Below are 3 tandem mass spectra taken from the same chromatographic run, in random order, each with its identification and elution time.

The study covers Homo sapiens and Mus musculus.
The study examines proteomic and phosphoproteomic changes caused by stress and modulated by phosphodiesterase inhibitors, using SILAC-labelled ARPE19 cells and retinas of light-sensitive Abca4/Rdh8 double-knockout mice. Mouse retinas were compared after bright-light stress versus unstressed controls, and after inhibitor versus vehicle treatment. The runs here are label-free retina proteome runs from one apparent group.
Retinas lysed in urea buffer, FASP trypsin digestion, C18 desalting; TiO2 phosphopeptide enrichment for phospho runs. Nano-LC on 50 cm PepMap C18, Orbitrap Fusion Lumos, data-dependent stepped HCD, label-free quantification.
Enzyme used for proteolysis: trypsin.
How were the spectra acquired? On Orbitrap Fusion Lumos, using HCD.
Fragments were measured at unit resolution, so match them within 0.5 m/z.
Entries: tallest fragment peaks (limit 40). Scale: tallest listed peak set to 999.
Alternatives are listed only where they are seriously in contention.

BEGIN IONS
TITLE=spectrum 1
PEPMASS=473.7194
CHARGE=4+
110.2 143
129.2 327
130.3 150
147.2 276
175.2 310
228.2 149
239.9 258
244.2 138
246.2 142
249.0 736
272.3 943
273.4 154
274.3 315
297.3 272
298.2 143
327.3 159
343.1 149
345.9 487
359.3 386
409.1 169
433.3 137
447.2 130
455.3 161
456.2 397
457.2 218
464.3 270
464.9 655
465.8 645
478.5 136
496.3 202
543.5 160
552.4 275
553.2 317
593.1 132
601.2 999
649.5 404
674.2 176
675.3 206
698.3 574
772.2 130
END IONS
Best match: DGTATGVDAIC[Carbamidomethyl]THHPDPK
Estimated confidence: 99%
Lower-ranked matches: none close
Marked peaks:
110.2,imm. H
129.2,y1-H2O
147.2,y1
244.2,y2
246.2,a3
274.3,b3
297.3,y5++
327.3,b4-H2O
359.3,y3
456.2,y4
464.3,y12+++
496.3,y8++
553.2,y9++
593.1,y17+++ or y5
RT: 27.1 min

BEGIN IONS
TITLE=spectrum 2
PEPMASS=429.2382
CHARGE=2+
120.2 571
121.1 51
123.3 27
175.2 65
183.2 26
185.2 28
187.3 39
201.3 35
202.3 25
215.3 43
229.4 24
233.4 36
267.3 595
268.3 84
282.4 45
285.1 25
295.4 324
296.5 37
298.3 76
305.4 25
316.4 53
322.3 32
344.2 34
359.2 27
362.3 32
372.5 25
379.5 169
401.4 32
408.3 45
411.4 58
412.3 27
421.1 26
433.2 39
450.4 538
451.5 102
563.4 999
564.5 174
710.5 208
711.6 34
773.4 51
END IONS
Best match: FFIAGFR
Estimated confidence: 99%
Lower-ranked matches: none close
Marked peaks:
175.2,y1
267.3,a2
282.4,y5++
295.4,b2
322.3,y2
362.3,y3-NH3
379.5,y3
408.3,b3
433.2,y4-NH3
450.4,y4
451.5,y4 13C
563.4,y5
564.5,y5 13C
710.5,y6
711.6,y6 13C
RT: 61.2 min

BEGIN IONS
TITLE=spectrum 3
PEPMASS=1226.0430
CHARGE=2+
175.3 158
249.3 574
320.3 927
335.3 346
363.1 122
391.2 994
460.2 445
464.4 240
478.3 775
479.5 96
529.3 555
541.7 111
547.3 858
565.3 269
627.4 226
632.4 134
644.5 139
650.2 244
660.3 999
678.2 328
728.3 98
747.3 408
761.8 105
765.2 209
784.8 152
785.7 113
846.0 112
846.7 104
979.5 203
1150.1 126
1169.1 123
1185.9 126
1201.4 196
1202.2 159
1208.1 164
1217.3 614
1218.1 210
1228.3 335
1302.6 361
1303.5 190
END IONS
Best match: [Gln->pyro-Glu]-QHAASSLSVDGLTAEDTGTYEC[Carbamidomethyl]R
Estimated confidence: 99%
Lower-ranked matches: none close
Marked peaks:
175.3,y1
249.3,b2
320.3,b3
335.3,y2
363.1,a4
391.2,b4
460.2,b5-H2O
464.4,y3
478.3,b5
479.5,b5 13C
547.3,b6-H2O
565.3,b6
627.4,y4
650.2,a7
660.3,b7-H2O
678.2,b7
728.3,y5
747.3,b8-H2O
765.2,b8
846.7,b9-H2O
979.5,b10
1201.4,y10
1202.2,y10 13C
1217.3,prec-H2O++
1302.6,y11
1303.5,y11 13C
RT: 58.8 min